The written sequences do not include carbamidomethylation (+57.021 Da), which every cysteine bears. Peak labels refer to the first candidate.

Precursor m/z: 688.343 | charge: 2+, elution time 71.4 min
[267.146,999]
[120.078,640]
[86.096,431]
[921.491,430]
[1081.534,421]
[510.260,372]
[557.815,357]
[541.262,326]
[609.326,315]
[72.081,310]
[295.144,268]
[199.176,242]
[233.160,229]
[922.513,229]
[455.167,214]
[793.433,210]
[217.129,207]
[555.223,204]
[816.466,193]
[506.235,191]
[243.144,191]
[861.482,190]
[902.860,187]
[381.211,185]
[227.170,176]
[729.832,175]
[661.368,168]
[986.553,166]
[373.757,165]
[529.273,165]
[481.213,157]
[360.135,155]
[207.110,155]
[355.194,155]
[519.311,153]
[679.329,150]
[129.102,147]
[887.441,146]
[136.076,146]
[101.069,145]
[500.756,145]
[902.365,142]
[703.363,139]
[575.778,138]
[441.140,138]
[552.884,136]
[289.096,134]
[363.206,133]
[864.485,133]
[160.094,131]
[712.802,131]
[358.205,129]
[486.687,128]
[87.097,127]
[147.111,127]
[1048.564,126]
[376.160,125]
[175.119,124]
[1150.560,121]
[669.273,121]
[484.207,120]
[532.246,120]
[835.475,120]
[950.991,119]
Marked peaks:
147.111	y1
381.211	y3
510.260	y4
609.326	y5
793.433	y7
864.485	y8
921.491	y9
1081.534	y10
541.262	y10(2+)
295.144	b2
455.167	b3
129.102	y1-H2O
363.206	y3-H2O
267.146	a2
679.329	precursor-H2O(2+)
289.096	internal CGA
72.081	imm(V)
86.096	imm(L/I)
120.078	imm(F)
Best candidate: FFCGAALVEFSK, almost certain, 99%
PTMs: only the fixed ones; Molecular formula: C65H94N14O17S; Monoisotopic mass: 1374.6642 Da; Matched intensity: 45%; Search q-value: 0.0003; Neutral mass: 1374.671 Da; Order taken from the database: A6-L7, F10-S11

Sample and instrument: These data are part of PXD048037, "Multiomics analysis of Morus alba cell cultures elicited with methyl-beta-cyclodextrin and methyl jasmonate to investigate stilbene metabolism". The sample was sourced from Morus alba. Conditions of this sample: material: suspension culture cells; extract: total protein, phenol extraction, tryptic digest. Peptides were generated by digestion with trypsin. The instrument was 6550 iFunnel Q-TOF LC/MS, and the fragmentation method was CID.